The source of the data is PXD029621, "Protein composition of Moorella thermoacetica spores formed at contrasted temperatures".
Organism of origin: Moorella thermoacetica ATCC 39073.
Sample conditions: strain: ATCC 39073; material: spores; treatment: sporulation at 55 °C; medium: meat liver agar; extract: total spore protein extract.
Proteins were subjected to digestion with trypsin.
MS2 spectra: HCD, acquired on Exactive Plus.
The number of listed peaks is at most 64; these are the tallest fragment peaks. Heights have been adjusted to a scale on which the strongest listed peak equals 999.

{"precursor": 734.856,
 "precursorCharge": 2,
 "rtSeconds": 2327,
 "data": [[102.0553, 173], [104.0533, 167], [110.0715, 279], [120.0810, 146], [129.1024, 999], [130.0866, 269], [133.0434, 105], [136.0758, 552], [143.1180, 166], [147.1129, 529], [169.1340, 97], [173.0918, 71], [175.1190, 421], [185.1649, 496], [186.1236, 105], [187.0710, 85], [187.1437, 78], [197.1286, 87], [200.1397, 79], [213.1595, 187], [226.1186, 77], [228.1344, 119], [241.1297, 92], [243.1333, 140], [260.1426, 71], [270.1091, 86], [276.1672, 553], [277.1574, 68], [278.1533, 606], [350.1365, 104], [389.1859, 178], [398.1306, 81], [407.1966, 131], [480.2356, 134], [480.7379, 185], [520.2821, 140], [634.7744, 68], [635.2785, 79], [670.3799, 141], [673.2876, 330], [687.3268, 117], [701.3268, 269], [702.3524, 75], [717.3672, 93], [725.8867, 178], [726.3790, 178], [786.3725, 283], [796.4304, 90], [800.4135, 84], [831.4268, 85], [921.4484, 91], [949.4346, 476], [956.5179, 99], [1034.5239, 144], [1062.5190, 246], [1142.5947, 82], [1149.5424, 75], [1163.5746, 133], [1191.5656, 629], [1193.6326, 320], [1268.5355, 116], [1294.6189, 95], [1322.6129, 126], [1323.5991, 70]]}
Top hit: TREGNDLYLEMK - 99%
PTMs: none; Monoisotopic mass: 1467.7028 Da; Explained intensity: 51%; Backbone bonds with an ion: 6 of 11; Stretches of unproven order: T1-D6
Assignments:
147.1129 y1
278.1533 y2
407.1966 y3
520.2821 y4
796.4304 y6
673.2876 b6
786.3725 b7
949.4346 b8
1062.5190 b9
1191.5656 b10
1322.6129 b11
129.1024 y1-H2O
130.0866 y1-NH3
260.1426 y2-H2O
389.1859 y3-H2O
241.1297 b2-NH3
921.4484 a8
1034.5239 a9
1163.5746 a10
102.0553 immonium E
104.0533 immonium M
136.0758 immonium Y